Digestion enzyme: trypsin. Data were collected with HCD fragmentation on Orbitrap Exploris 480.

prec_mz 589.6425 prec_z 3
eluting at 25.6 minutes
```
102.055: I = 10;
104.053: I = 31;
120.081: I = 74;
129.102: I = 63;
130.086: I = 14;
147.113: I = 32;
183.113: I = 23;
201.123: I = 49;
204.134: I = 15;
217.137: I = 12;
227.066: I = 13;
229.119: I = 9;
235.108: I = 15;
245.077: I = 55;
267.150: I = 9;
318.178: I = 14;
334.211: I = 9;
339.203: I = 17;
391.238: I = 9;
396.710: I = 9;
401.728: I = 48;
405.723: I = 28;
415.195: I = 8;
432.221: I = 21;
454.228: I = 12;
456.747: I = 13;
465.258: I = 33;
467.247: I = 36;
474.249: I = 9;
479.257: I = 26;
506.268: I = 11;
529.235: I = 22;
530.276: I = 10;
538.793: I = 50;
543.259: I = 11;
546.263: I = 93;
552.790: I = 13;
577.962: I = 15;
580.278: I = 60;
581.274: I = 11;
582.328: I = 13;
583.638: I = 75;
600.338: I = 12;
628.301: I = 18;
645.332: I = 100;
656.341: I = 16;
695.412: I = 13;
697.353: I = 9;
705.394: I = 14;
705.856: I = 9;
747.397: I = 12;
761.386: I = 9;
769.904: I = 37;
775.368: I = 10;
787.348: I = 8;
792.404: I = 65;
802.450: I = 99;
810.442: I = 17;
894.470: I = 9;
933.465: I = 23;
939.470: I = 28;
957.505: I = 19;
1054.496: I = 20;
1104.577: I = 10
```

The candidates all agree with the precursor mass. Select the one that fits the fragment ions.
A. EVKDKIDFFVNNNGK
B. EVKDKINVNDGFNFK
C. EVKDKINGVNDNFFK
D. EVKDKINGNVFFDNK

Candidate A. Count the b and y ions that match: 14 for A, 6 for B, 6 for C and 6 for D.

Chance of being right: 0.99
Peak assignments: 102.055: a1+, 120.081: imm. F, 129.102: y1-H2O+, 130.086: y1-NH3+, 147.113: y1+, 201.123: a2+, 204.134: y2+, 229.119: b2+, 318.178: y3+, 339.203: b3-H2O+, 396.710: y7++, 405.723: b7-H2O++, 415.195: y4-NH3+, 432.221: y4+, 454.228: b4-H2O+, 479.257: b8-H2O++, 529.235: y5-NH3+, 546.263: y5+, 552.790: b9-H2O++, 582.328: b5-H2O+, 583.638: precursor-H2O+++, 600.338: b5+, 628.301: y6-NH3+, 645.332: y6+, 695.412: b6-H2O+, 705.856: y12++, 761.386: y13-NH3++, 769.904: y13++, 775.368: y7-NH3+, 792.404: y7+, 810.442: b7-H2O+, 939.470: y8+, 957.505: b8-H2O+, 1054.496: y9+, 1104.577: b9-H2O+